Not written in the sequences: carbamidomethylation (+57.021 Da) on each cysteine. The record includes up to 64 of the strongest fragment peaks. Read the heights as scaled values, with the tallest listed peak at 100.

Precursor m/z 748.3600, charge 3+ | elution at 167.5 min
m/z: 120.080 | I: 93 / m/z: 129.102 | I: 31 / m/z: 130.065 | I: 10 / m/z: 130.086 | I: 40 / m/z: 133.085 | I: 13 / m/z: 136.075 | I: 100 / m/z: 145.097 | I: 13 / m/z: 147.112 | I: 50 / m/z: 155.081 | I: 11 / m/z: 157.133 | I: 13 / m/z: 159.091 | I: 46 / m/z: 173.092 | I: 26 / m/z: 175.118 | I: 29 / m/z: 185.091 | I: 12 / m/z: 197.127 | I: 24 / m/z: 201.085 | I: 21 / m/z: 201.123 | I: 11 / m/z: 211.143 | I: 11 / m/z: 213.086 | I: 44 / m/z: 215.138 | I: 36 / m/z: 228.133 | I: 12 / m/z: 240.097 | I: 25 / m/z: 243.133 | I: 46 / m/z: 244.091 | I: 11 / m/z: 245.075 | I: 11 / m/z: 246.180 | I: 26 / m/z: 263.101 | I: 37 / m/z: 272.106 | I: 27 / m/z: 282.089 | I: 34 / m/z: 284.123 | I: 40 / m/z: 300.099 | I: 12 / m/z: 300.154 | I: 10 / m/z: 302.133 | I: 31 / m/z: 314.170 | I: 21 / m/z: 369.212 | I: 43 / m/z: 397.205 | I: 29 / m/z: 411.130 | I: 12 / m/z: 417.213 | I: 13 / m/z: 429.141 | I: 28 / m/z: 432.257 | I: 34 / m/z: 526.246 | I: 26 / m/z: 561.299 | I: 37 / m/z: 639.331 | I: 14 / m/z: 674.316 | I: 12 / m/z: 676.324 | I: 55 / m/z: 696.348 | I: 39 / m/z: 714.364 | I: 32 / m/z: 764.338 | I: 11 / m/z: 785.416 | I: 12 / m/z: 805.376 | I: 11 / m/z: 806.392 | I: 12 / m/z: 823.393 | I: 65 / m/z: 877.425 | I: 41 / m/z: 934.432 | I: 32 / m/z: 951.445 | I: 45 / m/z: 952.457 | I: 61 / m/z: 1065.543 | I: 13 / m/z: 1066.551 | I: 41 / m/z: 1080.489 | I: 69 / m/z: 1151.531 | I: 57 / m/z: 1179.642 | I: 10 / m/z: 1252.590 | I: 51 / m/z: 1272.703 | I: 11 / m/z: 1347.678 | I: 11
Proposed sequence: ETAIELGYLTAEQFDEWVK selected as M+1
Probability correct: 90%
PTMs: none
Chemical formula: C103H152N22O34
Calculated mass: 2241.0841 Da
Bonds covered: 13 of 18
Protein's organism: Homo sapiens
Precursor neutral mass: 2242.058 Da (M+1 peak)
Order taken from the database: E1-A3, I4-G7
Ions assigned:
  120.08 imm F
  129.10 y_1-H2O
  130.09 y_1-NH3
  136.08 imm Y
  145.10 TA-CO internal
  147.11 y_1
  155.08 TA-H2O internal
  159.09 imm W
  173.09 TA internal
  197.13 LT-H2O internal
  201.09 AE internal
  213.09 b_2-H2O
  215.14 LT internal
  243.13 IE internal
  245.08 DE internal
  246.18 y_2
  263.10 FD internal
  284.12 b_3-H2O
  300.15 ELG internal
  302.13 b_3
  314.17 AIE internal
  397.21 b_4-H2O
  432.26 y_3
  526.25 b_5-H2O
  561.30 y_4
  639.33 b_6-H2O
  676.32 y_5
  696.35 b_7-H2O
  714.36 b_7
  805.38 y_6-H2O
  823.39 y_6
  877.43 b_8
  934.43 y_7-NH3
  951.45 y_7
  952.46 y_7 13C
  1080.49 y_8
  1151.53 y_9
  1252.59 y_10

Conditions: Species: Homo sapiens. The sample: run type: fraction series; strain: HEK293; material: cells; dose: 1 mg peptide; fraction: 01. Digestion protease: trypsin. Fragmentation used: HCD.